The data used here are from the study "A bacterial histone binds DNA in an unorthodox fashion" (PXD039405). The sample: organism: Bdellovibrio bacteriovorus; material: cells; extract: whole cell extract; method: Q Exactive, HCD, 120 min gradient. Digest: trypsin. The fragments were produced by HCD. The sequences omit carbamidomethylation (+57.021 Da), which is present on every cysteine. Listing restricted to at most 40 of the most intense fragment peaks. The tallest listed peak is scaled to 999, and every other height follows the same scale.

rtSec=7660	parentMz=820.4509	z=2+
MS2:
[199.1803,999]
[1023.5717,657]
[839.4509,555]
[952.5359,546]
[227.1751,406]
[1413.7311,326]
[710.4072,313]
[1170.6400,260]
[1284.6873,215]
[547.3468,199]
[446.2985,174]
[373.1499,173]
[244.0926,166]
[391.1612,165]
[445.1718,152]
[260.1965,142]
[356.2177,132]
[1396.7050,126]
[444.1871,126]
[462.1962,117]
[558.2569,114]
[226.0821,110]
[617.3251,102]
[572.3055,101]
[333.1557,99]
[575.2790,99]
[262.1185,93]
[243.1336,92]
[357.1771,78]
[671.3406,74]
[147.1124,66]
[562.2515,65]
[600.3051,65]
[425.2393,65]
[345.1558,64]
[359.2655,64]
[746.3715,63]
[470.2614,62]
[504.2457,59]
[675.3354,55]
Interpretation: LIENFAIEYTSVLK, probability 99%
PTMs: none; Molecular formula: C77H122N16O23; Calculated mass: 1638.8869 Da; Explained intensity: 88%; Backbone bonds with an ion: 12 of 13; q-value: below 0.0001
Ion assignments: 147.1124 y1; 260.1965 y2; 359.2655 y3; 446.2985 y4; 547.3468 y5; 710.4072 y6; 839.4509 y7; 952.5359 y8; 1023.5717 y9; 1170.6400 y10; 1284.6873 y11; 1413.7311 y12; 227.1751 b2; 356.2177 b3; 470.2614 b4; 617.3251 b5; 1396.7050 y12-NH3; 600.3051 b5-NH3; 671.3406 b6-NH3; 199.1803 a2; 226.0821 EN-H2O internal; 243.1336 IE internal; 244.0926 EN internal; 262.1185 NF internal; 333.1557 NFA internal; 357.1771 IEN internal; 373.1499 ENF-H2O internal; 391.1612 ENF internal; 462.1962 ENFA internal; 504.2457 IENF internal